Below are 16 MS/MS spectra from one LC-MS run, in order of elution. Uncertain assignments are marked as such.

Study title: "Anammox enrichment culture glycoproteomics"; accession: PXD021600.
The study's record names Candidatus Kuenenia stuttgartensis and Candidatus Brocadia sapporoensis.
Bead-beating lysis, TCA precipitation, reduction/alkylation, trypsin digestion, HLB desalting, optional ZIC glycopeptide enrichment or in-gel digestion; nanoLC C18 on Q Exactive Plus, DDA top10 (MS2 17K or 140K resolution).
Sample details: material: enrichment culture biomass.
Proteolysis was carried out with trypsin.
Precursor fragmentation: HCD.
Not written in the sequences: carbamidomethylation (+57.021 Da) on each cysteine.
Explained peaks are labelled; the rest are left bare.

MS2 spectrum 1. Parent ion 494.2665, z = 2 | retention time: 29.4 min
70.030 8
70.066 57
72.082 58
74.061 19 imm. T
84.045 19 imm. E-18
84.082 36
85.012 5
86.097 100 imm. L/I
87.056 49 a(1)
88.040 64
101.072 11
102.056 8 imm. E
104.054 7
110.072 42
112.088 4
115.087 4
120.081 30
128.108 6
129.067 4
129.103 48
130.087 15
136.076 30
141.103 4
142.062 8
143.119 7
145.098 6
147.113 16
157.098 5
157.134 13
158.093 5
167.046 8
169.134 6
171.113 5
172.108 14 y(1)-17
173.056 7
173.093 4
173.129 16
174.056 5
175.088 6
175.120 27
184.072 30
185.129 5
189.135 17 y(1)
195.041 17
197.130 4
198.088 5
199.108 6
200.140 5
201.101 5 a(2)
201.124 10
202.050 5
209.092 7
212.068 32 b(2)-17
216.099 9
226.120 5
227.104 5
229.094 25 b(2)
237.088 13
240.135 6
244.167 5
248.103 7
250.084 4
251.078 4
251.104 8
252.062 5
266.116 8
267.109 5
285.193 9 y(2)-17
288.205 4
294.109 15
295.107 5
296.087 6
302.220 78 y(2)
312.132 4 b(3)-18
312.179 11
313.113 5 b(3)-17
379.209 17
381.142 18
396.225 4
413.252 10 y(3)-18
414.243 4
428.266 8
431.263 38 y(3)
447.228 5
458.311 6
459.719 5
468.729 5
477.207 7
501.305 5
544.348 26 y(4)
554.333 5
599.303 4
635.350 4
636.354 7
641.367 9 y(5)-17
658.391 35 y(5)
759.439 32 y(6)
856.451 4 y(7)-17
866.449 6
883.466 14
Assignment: NNTNIELR[Methyl]
Assignment confidence: 80%
Alternatives: NNTNIE[Methyl]LR [10%]
Too few site-determining ions to place the modification firmly.

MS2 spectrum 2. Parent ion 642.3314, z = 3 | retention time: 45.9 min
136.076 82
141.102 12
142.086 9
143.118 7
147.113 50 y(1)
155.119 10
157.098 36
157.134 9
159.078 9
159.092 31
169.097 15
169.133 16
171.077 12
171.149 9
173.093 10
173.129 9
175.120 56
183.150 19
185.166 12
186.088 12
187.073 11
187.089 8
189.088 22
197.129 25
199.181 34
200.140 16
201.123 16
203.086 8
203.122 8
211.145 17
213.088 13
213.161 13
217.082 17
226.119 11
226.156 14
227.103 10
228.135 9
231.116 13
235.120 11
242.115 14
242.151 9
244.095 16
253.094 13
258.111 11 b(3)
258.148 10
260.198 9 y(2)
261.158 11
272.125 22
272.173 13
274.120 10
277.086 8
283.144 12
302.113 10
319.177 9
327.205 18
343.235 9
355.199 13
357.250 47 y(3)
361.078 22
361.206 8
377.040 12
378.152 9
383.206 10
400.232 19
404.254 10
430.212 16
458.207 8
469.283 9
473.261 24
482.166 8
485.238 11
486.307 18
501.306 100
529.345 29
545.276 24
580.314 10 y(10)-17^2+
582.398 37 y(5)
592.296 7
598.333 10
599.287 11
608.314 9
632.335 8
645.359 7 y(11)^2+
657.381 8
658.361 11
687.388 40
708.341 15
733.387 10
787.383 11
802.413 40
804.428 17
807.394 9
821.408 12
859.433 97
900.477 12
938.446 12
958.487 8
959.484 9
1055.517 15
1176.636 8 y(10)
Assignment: AGEM[Oxidation]MVLINDHDPKPLK via the M+1 peak
Assignment confidence: 20%
Alternatives: AGEMM[Oxidation]VLINDHDPKPLK via the M+1 peak [20%]; none of these [60%]
Too few site-determining ions to place the modification firmly.

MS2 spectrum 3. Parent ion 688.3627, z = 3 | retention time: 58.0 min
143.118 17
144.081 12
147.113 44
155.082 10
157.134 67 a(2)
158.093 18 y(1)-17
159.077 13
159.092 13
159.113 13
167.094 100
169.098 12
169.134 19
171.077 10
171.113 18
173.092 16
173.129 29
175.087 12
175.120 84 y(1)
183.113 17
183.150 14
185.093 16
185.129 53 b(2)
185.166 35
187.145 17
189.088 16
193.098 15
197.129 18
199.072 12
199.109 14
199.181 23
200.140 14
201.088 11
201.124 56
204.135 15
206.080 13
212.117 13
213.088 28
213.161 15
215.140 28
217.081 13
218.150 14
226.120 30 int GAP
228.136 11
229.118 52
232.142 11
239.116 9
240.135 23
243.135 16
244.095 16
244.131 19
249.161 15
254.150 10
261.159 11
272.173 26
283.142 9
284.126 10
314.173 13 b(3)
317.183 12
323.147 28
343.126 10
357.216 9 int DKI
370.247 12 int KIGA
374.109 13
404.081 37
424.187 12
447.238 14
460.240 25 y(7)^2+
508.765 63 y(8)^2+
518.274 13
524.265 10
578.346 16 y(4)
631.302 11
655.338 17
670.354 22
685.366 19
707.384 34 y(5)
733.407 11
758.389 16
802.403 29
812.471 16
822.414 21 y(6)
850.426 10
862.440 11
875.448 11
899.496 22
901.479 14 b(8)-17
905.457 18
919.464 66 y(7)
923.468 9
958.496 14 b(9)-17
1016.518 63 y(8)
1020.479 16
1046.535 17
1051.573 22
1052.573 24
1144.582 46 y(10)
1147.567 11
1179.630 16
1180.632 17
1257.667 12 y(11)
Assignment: LAETFDKIGAPPDEFQKR via the M+1 peak
Assignment confidence: 99%
Mods: none

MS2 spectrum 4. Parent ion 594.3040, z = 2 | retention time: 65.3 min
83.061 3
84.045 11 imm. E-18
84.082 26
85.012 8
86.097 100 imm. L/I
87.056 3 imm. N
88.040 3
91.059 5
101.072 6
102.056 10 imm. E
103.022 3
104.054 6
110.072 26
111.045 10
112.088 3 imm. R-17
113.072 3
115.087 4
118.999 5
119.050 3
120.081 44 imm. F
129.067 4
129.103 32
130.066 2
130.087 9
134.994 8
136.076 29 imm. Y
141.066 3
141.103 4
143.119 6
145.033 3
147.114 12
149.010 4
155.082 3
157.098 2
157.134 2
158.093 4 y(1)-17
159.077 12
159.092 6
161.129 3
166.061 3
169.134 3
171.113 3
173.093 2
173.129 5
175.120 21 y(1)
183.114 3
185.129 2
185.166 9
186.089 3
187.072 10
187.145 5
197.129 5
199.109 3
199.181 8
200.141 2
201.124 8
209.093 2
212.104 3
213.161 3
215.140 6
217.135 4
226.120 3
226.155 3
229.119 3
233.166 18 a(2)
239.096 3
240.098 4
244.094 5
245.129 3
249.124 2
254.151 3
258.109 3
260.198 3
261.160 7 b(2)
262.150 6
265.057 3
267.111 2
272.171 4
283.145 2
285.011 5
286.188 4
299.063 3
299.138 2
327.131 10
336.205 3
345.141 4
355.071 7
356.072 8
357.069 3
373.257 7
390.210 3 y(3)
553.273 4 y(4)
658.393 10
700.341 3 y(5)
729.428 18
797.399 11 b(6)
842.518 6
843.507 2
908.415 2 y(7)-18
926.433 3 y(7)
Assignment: IFEPFYTNR via the M+1 peak
Assignment confidence: 55%
Alternatives: none of these [45%]

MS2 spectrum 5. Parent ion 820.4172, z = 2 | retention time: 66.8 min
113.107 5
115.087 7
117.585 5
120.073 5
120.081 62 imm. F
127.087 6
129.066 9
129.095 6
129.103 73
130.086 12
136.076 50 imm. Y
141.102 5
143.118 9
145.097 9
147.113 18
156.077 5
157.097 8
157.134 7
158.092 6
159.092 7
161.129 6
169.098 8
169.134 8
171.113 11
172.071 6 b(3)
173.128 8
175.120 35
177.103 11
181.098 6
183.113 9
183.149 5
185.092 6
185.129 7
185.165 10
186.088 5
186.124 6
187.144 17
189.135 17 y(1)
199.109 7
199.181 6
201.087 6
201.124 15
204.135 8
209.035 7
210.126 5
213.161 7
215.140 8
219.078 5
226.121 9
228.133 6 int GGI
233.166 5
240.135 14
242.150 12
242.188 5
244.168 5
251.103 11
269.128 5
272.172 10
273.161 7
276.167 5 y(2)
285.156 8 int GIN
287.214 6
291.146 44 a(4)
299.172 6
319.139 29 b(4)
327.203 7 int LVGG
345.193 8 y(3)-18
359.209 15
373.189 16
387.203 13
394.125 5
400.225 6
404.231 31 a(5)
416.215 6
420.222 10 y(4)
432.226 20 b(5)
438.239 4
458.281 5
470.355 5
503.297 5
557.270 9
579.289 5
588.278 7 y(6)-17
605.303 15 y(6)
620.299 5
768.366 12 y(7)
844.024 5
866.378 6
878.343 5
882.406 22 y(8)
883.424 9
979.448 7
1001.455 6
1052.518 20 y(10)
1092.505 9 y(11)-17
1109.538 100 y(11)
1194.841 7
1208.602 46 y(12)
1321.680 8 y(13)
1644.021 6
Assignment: GGGFLVGGINYGQGSSR[Methyl]
Assignment confidence: 85%
Alternatives: none of these [15%]
Mods: methylation on R17 | Mass error: +5.1 ppm

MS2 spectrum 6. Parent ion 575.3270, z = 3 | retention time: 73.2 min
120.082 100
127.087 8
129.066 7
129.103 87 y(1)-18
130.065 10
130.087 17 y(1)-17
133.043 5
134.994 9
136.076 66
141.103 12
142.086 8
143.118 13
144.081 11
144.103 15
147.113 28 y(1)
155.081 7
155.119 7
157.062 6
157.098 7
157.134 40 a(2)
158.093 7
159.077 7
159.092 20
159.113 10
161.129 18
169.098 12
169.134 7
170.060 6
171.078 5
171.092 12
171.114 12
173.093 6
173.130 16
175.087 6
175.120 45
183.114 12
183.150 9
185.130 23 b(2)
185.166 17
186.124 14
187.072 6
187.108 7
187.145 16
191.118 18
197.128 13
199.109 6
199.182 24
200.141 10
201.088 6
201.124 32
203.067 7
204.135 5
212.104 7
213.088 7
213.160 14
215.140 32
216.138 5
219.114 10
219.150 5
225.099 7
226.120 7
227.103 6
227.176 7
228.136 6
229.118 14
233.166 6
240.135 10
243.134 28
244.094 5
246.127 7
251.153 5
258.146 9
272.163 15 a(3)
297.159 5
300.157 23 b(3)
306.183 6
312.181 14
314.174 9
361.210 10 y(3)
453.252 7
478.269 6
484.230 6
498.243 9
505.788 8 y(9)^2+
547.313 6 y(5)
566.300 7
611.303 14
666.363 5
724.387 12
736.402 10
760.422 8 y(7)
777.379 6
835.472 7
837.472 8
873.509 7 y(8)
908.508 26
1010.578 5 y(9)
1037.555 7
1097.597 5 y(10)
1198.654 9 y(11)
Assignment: LADLITSHLNVSVAE[Methyl]K
Assignment confidence: 70%
Alternatives: none of these [30%]

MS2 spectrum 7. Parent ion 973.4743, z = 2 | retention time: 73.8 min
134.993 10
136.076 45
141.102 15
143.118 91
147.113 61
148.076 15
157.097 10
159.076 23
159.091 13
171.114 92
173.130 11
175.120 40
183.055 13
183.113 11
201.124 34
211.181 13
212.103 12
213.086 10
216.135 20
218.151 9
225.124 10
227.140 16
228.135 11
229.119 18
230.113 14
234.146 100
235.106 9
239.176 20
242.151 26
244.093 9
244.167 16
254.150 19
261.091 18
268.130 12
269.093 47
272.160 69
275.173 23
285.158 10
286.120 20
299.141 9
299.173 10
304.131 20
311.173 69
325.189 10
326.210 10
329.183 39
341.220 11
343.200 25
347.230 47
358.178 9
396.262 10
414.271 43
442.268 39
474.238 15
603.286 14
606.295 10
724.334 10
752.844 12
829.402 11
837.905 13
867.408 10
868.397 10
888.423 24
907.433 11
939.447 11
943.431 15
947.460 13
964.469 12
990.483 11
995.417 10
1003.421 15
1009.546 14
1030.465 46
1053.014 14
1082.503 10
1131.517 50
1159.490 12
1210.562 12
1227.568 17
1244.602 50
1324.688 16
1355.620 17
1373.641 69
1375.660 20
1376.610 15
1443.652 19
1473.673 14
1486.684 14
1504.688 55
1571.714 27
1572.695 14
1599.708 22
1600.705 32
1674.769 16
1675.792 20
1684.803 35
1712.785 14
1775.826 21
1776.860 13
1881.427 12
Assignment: unknown

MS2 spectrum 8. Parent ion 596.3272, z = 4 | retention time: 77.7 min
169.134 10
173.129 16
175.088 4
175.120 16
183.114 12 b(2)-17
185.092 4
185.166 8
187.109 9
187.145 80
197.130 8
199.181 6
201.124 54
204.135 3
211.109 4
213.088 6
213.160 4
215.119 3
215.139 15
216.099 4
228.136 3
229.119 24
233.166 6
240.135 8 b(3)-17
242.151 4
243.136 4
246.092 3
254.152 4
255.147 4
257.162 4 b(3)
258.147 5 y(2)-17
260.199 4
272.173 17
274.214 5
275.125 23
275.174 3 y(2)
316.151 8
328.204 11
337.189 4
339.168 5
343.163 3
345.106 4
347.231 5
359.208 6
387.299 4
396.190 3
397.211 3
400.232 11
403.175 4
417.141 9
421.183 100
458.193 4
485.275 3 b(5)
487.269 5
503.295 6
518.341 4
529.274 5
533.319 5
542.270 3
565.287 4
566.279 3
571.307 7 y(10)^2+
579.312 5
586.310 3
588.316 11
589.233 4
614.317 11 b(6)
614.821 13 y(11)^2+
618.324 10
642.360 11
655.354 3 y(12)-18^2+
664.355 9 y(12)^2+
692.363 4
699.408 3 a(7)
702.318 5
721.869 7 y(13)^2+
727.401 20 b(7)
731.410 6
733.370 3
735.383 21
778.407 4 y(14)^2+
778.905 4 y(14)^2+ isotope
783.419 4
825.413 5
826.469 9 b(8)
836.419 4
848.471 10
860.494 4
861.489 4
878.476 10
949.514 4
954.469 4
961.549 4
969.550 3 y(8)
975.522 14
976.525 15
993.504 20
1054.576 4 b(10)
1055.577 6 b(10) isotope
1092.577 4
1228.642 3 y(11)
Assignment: KAGVEEIVLDVSGDNPRDVLQK via the M+1 peak
Assignment confidence: 90%
Mods: none

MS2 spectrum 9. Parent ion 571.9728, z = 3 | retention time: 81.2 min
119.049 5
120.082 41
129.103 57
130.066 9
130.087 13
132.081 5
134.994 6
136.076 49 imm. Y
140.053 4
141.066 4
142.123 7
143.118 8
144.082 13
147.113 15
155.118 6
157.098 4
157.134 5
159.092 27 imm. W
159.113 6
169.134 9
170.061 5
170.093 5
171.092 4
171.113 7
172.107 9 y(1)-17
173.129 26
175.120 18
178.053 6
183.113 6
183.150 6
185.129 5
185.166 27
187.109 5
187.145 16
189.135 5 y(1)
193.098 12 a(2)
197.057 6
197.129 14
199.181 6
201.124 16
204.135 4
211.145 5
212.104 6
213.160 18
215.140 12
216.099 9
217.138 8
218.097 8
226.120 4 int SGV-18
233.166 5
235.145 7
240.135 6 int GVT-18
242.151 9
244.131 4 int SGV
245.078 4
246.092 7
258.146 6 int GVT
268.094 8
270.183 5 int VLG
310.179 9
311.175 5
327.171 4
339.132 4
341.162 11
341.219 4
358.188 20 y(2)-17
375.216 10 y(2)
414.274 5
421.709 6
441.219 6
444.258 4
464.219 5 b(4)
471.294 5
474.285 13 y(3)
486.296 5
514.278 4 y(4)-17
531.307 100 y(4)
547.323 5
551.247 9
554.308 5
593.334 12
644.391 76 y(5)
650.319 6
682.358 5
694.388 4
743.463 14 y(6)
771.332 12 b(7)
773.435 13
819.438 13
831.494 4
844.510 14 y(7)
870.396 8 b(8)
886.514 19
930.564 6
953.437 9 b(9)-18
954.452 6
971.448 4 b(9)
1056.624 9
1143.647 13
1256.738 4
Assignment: GYKDYSGVTVLGVWR[Methyl]
Assignment confidence: 90%
Mods: methylation on R15 | Mass error: +4.6 ppm

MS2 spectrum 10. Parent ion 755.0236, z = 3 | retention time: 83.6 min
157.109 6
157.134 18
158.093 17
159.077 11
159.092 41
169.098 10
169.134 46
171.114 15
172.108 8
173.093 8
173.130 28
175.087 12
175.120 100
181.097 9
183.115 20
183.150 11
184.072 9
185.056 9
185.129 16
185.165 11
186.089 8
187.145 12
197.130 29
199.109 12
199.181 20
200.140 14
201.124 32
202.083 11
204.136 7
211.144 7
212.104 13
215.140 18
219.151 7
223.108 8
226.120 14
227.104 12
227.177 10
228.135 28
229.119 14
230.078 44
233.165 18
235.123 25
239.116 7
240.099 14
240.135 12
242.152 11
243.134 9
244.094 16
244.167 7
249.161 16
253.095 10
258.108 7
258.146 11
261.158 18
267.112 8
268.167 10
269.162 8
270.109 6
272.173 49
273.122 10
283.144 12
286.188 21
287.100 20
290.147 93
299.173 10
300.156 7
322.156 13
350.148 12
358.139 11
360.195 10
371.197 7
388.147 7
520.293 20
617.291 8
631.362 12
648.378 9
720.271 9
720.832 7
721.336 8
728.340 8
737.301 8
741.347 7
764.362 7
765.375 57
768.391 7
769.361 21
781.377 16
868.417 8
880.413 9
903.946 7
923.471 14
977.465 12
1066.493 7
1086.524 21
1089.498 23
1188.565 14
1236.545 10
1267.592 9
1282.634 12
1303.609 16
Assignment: no peptide assigned

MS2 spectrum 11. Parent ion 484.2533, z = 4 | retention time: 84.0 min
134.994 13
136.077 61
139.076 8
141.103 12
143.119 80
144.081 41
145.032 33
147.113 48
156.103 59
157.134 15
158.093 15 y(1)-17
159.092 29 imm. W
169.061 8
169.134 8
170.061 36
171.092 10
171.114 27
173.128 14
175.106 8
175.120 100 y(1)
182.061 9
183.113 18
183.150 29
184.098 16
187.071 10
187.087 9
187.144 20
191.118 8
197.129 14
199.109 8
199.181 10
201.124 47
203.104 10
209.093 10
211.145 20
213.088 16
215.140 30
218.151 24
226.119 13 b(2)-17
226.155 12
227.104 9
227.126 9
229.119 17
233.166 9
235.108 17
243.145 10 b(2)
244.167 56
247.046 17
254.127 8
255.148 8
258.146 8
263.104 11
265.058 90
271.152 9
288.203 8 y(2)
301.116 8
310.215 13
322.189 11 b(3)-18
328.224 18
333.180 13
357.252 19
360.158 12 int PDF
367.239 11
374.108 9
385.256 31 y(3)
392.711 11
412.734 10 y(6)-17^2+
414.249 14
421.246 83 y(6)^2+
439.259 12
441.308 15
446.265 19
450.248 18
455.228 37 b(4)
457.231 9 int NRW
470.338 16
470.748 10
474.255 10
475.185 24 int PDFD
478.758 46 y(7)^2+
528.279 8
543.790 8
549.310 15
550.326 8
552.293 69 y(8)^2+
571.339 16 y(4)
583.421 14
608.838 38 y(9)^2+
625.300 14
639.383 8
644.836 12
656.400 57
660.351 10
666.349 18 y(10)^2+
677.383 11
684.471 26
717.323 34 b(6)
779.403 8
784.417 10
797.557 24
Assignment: KNPDFDLFDNRWPIR via the M+1 peak
Assignment confidence: 99%
Mods: none

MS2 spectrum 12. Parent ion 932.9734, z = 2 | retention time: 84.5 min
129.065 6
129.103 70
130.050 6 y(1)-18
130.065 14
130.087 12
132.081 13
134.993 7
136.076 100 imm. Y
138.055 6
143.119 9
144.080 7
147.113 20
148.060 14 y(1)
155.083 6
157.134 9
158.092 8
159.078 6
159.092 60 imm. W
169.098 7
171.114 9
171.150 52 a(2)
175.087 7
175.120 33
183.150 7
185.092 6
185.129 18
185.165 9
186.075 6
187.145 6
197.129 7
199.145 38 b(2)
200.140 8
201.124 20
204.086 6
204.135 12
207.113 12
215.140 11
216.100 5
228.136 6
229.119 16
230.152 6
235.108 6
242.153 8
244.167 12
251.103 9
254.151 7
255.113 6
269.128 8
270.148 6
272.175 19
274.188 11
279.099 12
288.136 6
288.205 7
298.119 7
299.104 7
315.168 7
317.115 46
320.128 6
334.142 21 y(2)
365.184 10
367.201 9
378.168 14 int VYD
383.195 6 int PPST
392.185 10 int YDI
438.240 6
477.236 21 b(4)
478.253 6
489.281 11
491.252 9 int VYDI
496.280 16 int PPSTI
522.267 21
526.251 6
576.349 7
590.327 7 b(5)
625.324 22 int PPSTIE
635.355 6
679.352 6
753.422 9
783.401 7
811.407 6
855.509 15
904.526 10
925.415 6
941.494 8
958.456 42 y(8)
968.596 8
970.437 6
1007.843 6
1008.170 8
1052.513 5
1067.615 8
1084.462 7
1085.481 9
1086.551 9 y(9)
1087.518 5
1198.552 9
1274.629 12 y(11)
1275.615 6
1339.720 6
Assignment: VVYDISTKPPSTIEWE via the M+1 peak
Assignment confidence: 80%
Alternatives: none of these [20%]

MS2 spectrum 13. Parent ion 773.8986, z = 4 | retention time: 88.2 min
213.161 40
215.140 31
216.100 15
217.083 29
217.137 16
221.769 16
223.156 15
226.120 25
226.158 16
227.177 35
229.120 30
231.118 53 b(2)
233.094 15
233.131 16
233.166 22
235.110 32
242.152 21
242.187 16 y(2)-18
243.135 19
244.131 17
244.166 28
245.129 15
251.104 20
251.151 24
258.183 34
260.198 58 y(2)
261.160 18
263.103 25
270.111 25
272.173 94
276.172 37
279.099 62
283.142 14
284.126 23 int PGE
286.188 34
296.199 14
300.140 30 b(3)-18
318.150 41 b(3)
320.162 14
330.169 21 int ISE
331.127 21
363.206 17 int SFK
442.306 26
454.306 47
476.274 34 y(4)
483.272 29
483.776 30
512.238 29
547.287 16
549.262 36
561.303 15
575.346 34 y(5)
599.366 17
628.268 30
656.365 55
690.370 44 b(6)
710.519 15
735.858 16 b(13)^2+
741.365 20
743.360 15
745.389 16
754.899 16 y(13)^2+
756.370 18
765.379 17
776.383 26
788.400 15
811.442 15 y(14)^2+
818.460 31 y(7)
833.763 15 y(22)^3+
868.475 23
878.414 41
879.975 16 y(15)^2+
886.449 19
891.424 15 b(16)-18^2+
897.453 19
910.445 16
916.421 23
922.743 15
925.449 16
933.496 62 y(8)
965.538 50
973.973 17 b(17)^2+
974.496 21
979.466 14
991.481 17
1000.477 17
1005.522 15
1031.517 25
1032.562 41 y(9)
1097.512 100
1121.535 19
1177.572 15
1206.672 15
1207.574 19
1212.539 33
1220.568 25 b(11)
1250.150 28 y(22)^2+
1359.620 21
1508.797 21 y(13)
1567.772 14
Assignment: VMSFKPGETQDLHISEFLVDKDVSEIK via the M+1 peak
Assignment confidence: 99%
Mods: none

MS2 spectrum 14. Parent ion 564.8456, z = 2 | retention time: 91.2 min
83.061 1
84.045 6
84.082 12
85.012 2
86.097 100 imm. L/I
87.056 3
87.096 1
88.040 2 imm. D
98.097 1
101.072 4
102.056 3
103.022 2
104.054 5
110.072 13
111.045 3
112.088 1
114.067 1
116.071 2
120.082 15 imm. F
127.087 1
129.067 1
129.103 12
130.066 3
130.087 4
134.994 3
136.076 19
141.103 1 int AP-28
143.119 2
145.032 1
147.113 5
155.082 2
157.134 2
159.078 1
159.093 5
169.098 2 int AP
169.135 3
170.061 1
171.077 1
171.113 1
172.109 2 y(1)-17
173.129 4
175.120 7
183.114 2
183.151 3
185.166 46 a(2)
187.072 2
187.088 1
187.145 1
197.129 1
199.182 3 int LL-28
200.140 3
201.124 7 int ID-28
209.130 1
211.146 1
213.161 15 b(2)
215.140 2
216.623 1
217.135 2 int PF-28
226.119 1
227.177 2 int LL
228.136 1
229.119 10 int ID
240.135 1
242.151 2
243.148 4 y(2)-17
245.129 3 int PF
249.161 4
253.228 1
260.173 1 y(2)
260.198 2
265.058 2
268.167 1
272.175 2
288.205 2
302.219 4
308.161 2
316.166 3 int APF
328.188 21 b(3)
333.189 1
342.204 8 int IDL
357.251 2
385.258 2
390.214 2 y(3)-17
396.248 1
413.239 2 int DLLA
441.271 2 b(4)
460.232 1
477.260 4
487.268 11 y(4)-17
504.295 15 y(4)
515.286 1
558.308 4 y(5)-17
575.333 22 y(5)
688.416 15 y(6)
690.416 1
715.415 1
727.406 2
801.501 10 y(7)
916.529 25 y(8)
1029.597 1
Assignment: VIDLLAPFAR[Methyl]
Assignment confidence: 75%
Alternatives: none of these [25%]

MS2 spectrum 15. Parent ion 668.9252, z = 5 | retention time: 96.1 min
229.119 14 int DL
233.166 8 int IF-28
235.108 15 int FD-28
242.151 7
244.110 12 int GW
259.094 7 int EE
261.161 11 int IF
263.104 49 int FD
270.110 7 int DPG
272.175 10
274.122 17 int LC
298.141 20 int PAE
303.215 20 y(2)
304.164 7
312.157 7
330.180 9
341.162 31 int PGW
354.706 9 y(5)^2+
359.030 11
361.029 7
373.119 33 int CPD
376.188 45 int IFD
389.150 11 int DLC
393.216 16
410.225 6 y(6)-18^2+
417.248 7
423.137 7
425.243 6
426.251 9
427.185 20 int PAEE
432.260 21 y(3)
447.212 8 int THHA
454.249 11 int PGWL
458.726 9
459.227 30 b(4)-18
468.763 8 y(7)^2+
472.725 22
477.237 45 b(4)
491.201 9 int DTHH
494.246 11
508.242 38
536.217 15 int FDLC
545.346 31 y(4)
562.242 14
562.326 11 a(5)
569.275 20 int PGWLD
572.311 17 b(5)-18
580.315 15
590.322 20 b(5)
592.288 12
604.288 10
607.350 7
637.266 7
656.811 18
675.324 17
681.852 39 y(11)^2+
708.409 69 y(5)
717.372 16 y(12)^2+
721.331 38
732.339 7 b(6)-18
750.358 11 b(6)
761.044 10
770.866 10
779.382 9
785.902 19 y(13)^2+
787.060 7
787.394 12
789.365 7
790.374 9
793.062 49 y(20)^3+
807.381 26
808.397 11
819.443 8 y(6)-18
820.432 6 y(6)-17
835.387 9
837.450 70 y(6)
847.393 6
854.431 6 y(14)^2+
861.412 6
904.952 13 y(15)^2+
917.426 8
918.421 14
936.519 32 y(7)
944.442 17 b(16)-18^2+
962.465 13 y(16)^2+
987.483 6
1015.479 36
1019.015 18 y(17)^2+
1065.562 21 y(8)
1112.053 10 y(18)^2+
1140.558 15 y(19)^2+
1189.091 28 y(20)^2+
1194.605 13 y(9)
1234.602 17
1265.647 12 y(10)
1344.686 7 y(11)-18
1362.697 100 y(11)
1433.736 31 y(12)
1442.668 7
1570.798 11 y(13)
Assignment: TIFDLCPDPGWLDTHHAPAEEVEYIERK via the M+2 peak
Assignment confidence: 99%
Mods: only the fixed ones

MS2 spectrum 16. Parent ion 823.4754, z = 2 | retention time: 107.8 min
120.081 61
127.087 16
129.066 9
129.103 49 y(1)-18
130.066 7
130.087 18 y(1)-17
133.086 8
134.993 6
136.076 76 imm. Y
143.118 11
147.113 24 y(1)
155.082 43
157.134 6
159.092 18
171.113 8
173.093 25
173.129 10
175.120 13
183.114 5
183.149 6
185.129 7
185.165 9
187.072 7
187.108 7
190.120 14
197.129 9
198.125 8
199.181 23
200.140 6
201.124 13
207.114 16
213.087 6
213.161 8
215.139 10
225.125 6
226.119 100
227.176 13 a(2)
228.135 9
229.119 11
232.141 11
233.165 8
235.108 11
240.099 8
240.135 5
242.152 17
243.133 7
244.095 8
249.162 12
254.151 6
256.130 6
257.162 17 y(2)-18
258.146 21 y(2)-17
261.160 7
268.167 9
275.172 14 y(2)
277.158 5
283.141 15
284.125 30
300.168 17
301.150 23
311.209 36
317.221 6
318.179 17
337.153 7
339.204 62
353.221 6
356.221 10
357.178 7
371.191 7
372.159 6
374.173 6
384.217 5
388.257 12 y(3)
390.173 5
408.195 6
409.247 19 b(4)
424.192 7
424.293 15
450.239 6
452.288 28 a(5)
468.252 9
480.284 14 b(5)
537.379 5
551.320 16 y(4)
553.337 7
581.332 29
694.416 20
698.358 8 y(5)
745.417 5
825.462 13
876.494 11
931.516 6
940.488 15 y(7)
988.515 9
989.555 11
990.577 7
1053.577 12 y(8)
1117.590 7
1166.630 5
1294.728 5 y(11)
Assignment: [Formyl]-LLPGALIELM[Oxidation]YIQK
Assignment confidence: 85%
Alternatives: none of these [15%]
Mods: formylation on the N-terminus and oxidation on M10 | Mass error: +12.3 ppm